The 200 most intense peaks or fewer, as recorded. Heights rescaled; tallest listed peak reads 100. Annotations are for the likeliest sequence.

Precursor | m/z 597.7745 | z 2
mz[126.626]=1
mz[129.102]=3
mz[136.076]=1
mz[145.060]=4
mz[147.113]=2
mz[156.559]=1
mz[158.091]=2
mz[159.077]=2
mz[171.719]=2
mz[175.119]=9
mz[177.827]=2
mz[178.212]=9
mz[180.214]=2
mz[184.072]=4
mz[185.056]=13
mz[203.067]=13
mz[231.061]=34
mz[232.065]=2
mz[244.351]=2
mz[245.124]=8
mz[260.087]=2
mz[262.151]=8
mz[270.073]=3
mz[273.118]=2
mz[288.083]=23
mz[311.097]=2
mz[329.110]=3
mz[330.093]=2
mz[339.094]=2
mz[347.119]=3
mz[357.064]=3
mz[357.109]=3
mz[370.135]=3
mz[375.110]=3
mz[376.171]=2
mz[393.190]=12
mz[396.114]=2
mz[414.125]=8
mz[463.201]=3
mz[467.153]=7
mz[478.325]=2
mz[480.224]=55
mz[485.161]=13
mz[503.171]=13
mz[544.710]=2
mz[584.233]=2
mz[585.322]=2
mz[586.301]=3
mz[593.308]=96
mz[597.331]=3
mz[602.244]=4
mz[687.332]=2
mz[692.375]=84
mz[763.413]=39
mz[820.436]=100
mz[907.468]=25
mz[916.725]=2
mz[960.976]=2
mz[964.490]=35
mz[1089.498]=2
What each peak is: 145.06 internal GS, 158.09 y1-NH3, 175.12 y1, 203.07 a2, 231.06 b2, 232.07 b2 isotope, 245.12 y2-NH3, 260.09 a3, 262.15 y2, 270.07 b3-H2O, 273.12 internal GSGA, 288.08 b3, 357.11 b4-H2O, 393.19 y3, 414.13 b5-H2O, 463.20 y4-NH3, 480.22 y4, 485.16 b6-H2O, 503.17 b6, 584.23 b7-H2O, 593.31 y5, 602.24 b7, 692.38 y6, 763.41 y7, 820.44 y8, 907.47 y9, 964.49 y10
Likeliest peptide: DDGSGAVLSMSR (99%)
Modified residues: none
Precursor error: -0.2 ppm
Share of listed intensity explained: 86%
Precursor neutral mass: 1193.534 Da

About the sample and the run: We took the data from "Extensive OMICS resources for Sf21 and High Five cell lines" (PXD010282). Species in the dataset: Spodoptera frugiperda and Trichoplusia ni. Recorded for this sample: strain: High Five; material: cells; extract: tryptic peptides, high pH reversed-phase prefractionated; method: MaxQuant Andromeda peak list, HCD FTMS. Enzymatic digestion was performed using trypsin. Fragments with a clear isotope pattern were recalculated as singly charged ions.